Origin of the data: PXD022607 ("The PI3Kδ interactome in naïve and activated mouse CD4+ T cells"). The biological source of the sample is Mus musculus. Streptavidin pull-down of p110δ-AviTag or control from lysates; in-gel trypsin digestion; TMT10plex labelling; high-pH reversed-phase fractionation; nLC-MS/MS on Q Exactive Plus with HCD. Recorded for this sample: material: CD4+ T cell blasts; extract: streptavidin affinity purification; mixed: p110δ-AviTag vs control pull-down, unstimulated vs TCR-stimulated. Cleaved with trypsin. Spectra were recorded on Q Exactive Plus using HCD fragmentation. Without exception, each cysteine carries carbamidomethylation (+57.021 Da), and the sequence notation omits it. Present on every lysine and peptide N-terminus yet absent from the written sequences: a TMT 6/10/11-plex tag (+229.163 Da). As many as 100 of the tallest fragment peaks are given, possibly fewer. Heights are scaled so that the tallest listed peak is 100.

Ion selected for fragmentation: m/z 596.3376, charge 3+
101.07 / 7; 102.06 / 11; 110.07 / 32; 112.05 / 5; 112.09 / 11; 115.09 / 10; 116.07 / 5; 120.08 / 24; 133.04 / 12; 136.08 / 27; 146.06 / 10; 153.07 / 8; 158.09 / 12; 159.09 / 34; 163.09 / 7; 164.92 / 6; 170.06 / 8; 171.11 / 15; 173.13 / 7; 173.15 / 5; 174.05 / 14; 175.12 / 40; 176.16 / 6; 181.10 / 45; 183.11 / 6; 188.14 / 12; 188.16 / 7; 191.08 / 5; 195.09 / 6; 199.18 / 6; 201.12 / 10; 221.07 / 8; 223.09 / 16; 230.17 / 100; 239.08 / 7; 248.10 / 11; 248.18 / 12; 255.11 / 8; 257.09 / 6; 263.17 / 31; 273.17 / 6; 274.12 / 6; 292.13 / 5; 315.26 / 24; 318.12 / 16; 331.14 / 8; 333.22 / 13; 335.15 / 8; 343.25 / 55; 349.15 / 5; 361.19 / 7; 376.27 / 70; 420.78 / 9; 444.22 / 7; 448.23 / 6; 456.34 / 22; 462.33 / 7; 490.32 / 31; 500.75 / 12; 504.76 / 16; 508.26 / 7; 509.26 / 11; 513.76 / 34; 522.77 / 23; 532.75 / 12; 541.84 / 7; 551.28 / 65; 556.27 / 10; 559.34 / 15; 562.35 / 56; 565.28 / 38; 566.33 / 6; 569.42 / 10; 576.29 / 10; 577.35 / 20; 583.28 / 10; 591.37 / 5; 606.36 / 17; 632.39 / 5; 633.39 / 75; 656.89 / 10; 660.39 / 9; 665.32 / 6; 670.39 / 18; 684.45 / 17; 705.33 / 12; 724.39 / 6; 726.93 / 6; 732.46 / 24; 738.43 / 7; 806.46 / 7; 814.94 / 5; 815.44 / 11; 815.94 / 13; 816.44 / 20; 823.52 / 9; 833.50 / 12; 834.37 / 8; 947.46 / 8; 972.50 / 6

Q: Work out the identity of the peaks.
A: y1 +R 175.12, y2 +C 335.15, y3 +I 448.23, y4 +Q 576.29, y5 +E 705.33, y6 +E 834.37, y7 +L 947.46, b1 +L 343.25, b2 +L 456.34, b3 +L 569.42, b4 +D 684.45, b5^2 +R 420.78, b7^2 +LE 541.84, b8^2 +E 606.36, b9^2 +Q 670.39, b10^2 +I 726.93, y1-NH3 158.09, y2-NH3 318.12, b5-NH3 823.52, a1 315.26, imm Q 101.07, imm E 102.06, imm R-NH3 112.09, imm C(cam) 133.04, tag ion 230.17

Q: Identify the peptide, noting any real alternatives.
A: LLLDRLEEQICR (secure)

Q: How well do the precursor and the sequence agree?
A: Calculated m/z 596.3397 implies an error of -3.6 ppm.

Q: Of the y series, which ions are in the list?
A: y1, y2, y3, y4, y5, y6 and y7.

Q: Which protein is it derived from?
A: HAUS augmin-like complex, subunit 6 (Haus6, Q6NV99), residues 278 to 289; number of other genes with the same peptide: 1.

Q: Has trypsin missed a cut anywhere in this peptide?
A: No cut occurred after R5, so the count is 1.